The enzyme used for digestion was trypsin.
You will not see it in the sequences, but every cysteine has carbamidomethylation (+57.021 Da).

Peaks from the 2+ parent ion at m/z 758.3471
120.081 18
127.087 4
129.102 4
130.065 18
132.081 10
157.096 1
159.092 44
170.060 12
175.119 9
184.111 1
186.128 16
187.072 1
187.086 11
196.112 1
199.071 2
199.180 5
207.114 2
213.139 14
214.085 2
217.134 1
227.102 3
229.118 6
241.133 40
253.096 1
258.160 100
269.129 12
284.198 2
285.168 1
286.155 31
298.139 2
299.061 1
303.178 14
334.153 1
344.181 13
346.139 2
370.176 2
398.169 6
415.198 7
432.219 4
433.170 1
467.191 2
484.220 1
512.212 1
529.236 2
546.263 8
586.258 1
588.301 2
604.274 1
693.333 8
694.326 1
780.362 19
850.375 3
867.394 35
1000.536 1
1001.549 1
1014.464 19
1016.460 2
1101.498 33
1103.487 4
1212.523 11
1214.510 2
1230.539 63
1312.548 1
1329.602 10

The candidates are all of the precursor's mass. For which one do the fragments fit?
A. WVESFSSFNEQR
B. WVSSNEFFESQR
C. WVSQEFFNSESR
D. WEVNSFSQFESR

The peptide is WVESFSSFNEQR (A).

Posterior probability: 99%
Identified fragments:
175.119 → y(1)
303.178 → y(2)
432.219 → y(3)
546.263 → y(4)
693.333 → y(5)
780.362 → y(6)
867.394 → y(7)
1014.464 → y(8)
1101.498 → y(9)
1230.539 → y(10)
1329.602 → y(11)
286.155 → b(2)
415.198 → b(3)
285.168 → y(2)-H2O
529.236 → y(4)-NH3
850.375 → y(7)-NH3
1212.523 → y(10)-H2O
484.220 → b(4)-H2O
258.160 → a(2)
229.118 → int. VE
120.081 → imm. F
159.092 → imm. W